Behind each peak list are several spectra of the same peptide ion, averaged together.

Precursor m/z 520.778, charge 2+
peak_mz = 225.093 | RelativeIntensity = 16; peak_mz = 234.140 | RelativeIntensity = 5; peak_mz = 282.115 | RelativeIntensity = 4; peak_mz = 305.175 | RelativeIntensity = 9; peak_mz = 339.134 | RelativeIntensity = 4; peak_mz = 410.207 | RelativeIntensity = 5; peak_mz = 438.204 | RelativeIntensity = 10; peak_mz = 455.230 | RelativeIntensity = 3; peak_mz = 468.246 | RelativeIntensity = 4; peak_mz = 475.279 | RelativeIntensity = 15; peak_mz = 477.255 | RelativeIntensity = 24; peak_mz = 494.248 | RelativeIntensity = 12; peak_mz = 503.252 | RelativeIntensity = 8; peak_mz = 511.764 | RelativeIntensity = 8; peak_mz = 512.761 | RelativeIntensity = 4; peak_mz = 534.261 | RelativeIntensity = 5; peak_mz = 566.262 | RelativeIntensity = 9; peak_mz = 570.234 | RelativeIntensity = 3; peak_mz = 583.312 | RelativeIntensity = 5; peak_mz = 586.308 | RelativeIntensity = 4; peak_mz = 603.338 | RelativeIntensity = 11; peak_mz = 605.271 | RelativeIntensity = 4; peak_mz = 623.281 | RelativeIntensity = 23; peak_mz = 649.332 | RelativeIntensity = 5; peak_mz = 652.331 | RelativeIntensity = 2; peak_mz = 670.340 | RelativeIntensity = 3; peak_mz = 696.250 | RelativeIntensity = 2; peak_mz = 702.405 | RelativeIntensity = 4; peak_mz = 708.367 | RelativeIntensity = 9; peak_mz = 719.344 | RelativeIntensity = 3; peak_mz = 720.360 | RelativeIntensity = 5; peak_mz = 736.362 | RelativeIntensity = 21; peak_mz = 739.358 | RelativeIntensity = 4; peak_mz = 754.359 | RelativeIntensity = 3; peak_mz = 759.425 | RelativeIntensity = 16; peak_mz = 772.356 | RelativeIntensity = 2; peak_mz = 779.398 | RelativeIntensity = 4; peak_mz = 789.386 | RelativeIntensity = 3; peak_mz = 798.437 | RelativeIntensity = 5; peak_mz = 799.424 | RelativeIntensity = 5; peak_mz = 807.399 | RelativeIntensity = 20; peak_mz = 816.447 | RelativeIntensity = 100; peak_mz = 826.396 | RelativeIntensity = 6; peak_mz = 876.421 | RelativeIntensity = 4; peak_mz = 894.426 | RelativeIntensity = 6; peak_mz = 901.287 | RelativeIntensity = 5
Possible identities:
* SHGGVQGLASK, 0.99
PTMs: none
Molecular formula: C43H73N15O15
Explained intensity: 82%
Bond coverage: 10 of 10
Interpreted peaks: 234.140 = y2 +SK | 305.175 = y3 +A | 475.279 = y5 +GL | 603.338 = y6 +Q | 702.405 = y7 +V | 759.425 = y8 +G | 816.447 = y9 +G | 477.255 = y10^2+ +H | 225.093 = b2 +SH | 282.115 = b3 +G | 339.134 = b4 +G | 438.204 = b5 +V | 566.262 = b6 +Q | 623.281 = b7 +G | 736.362 = b8 +L | 807.399 = b9 +A | 894.426 = b10 +S | 586.308 = y6-17 | 798.437 = y9-18 | 799.424 = y9-17 | 468.246 = y10-18^2+ | 605.271 = b7-18 | 719.344 = b8-17 | 789.386 = b9-18 | 876.421 = b10-18 | 410.207 = a5 | 708.367 = a8 | 779.398 = a9 | 511.764 = precursor-18^2+

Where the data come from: Taxonomy: Zea mays. Fragmentation technique: CID.